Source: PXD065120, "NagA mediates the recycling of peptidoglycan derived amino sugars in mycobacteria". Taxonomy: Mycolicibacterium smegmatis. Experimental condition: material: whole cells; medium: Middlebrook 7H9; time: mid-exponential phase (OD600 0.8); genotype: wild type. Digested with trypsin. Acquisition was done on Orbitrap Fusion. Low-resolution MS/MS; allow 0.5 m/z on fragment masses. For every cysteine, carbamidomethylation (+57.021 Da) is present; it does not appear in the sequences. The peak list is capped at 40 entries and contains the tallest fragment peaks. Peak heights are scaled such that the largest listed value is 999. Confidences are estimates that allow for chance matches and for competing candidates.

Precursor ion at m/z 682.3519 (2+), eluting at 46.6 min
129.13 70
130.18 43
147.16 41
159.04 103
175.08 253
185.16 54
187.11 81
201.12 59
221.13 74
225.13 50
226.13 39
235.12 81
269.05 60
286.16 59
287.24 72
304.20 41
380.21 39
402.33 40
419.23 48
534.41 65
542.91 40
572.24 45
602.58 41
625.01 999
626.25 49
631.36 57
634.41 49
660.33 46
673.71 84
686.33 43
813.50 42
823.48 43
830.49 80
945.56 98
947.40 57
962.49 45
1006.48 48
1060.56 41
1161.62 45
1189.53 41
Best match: DFRDQATLIER 0.99
Modifications: none
Molecular formula: C58H94N18O20
Mass error: +0.1 ppm
Cleavages seen: 7 of 10
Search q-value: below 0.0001
Protein: Uncharacterized protein (MSMEI_1229, I7F7Z3)
Observed mass: 1362.689 Da
Order not shown by the fragments: F2-R3, Q5-A6, T7-L8
Peak identities: y10 2+ = 625.01; y1 = 175.08; y8 = 945.56; a2 = 235.12; y7 = 830.49; y2-NH3 = 287.24; y2-H2O = 286.16; b8 = 947.40; y5 = 631.36; b3 = 419.23; a10 = 1161.62; y7-NH3 = 813.50; b10 = 1189.53; y2 = 304.20; b9 = 1060.56; b3-NH3 = 402.33